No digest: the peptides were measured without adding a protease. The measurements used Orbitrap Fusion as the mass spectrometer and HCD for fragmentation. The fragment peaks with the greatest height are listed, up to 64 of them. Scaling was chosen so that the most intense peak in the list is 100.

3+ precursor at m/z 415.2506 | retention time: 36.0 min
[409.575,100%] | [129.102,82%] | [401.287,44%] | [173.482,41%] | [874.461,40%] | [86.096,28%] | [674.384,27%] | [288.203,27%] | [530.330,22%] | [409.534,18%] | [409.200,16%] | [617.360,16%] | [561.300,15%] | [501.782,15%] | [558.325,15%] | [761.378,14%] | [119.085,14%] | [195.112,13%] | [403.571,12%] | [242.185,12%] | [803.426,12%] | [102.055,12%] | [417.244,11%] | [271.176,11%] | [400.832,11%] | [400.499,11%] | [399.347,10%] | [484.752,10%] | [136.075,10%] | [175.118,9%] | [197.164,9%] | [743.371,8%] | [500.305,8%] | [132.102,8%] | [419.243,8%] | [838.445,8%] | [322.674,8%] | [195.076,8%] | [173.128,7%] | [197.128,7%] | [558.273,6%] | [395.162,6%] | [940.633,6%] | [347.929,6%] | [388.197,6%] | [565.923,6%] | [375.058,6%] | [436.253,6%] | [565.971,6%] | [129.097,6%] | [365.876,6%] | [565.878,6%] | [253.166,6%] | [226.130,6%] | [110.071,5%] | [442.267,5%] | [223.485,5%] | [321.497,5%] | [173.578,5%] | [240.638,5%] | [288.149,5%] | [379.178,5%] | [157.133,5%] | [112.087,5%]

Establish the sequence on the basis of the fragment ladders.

The 3+ precursor ion, m/z 415.2506, has neutral mass 1242.730 Da.

y ladder from the C-terminus, baseline water + proton = 19.018:
y1 132.102: +113.084 = L/I
y2 288.203: +156.101 = R
y3 401.287: +113.084 = L/I
y4 530.330: +129.043 = E
y5 617.360: +87.030 = S
y6 674.384: +57.024 = G
y7 803.426: +129.042 = E
y8 874.461: +71.035 = A
Mass difference, last y ion to MH+: 369.28 = a stretch that the mass alone does not identify

Result: (369.28 Da)AEGSELRL, incomplete where a mass is shown. Leu and Ile weigh the same, so both are written L.

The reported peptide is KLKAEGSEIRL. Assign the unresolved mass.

Gap 369.28 -> KLK (369.274)
The whole peptide comes to 1242.730 Da, against 1242.730 measured.

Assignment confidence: almost certain, 99%
Annotated peaks:
| m/z | ion |
|---|---|
| 86.096 | L/I immonium |
| 102.055 | E immonium |
| 112.087 | R-NH3 immonium |
| 132.102 | y1 |
| 242.185 | b2 |
| 271.176 | y2-NH3 |
| 288.203 | y2 |
| 401.287 | y3 |
| 409.575 | parent-NH3^3+ |
| 442.267 | int LKAE |
| 501.782 | y9^2+ |
| 530.330 | y4 |
| 558.325 | y10^2+ |
| 617.360 | y5 |
| 674.384 | y6 |
| 803.426 | y7 |
| 874.461 | y8 |